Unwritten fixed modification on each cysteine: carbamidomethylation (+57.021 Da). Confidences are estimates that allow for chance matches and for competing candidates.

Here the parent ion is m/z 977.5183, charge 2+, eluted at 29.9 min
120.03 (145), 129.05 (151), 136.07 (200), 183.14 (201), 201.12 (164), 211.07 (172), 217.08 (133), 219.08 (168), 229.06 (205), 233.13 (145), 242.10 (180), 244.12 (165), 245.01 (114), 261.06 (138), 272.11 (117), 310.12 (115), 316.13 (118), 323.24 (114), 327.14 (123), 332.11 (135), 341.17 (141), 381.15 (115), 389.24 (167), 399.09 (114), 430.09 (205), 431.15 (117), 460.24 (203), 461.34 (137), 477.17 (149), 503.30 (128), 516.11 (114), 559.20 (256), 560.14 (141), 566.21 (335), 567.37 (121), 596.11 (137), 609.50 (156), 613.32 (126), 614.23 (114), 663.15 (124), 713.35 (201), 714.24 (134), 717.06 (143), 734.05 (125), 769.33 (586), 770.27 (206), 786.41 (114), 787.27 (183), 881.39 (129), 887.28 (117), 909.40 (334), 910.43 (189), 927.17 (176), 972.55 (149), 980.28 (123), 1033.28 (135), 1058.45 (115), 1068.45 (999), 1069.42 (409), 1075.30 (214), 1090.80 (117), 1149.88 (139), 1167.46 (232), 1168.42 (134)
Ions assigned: 120.03 -> Imm-F; 201.12 -> b2-H2O; 219.08 -> b2; 272.11 -> y2; 332.11 -> b3; 430.09 -> y4; 460.24 -> b4; 559.20 -> y5 or b5; 769.33 -> y7; 787.27 -> b7; 1068.45 -> y10; 1069.42 -> y10 isotope; 1167.46 -> y11 or b11-H2O
Candidates:
1. AFLQVVEVPSDPIEGTPR: secure
Mods: none; Calculated monoisotopic mass: 1953.0207 Da; Bonds covered: 8 of 17; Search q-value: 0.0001; Protein match: Lariat debranching enzyme (ldbr, Q9VSD7); Organism: Drosophila melanogaster; Precursor neutral mass: 1953.022 Da; Order taken from the database: A1-F2, V5-E7, P9-D11, P12-E14, G15-T16, P17-R18

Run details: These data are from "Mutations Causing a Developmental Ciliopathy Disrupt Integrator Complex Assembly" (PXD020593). Species listed for the study: Drosophila melanogaster and Homo sapiens. Recorded for this sample: strain: S2. Protein digestion was performed with trypsin. Instrument used: Orbitrap Fusion. The fragment scans are low resolution (about ±0.5 m/z).